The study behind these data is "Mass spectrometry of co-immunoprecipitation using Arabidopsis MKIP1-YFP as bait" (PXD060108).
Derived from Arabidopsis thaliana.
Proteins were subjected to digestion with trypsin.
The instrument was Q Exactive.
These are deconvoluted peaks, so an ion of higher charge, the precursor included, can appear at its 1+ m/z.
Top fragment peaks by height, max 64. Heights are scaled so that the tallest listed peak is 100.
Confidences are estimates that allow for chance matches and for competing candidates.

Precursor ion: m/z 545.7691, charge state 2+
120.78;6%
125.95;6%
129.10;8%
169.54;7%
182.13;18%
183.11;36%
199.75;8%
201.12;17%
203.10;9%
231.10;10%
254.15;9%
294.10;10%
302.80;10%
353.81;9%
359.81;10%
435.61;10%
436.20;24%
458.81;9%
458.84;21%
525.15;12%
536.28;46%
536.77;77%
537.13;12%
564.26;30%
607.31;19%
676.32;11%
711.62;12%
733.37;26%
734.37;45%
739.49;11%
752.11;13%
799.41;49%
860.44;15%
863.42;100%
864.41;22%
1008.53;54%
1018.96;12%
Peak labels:
y3	436.20
precursor-18^2	536.77
y4	564.26
y6	734.37
y7-64	799.41
y7	863.42
Suggested sequence: QVEGLQM(+15.99)NR - 99%
Modifications: oxidation on M7; Chemical formula: C43H75N15O16S; Monoisotopic mass: 1089.5237 Da; Error: -0.0 ppm; Backbone bonds with an ion: 4 of 8